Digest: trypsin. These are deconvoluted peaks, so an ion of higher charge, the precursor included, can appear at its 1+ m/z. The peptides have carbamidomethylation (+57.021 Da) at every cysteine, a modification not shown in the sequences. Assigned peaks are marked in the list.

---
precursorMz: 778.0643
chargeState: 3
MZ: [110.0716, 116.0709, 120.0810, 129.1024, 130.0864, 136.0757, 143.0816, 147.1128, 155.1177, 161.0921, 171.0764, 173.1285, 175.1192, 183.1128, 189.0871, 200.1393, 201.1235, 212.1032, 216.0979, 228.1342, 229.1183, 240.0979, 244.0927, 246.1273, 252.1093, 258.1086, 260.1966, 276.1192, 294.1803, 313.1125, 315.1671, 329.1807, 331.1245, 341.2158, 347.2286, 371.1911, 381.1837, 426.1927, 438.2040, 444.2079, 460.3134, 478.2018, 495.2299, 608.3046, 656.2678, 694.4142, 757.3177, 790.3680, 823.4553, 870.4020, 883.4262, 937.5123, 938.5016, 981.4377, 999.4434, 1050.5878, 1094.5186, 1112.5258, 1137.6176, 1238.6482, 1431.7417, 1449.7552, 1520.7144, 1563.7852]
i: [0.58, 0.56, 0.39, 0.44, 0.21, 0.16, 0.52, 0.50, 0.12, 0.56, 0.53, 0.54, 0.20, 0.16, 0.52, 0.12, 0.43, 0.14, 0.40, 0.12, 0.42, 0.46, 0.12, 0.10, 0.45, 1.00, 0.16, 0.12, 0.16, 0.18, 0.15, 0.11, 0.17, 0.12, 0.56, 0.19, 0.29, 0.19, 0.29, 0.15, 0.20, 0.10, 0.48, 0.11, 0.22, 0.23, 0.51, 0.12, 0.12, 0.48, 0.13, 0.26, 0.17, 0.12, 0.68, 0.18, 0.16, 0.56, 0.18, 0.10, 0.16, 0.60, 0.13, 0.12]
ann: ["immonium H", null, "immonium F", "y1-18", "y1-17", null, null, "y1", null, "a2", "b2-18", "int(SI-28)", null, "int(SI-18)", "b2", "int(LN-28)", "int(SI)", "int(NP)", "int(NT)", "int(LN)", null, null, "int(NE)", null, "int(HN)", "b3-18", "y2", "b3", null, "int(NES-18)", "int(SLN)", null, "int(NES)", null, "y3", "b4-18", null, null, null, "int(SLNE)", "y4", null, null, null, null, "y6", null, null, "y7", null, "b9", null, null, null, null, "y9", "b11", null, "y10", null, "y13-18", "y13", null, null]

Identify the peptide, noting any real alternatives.
STSIGSVHNPNTSLNESFISLK, 0.99

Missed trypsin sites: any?
Zero.

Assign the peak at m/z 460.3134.
The ion y4 gives the peak at m/z 460.3134; it corresponds to the last 4 residues (ISLK), charge 1+.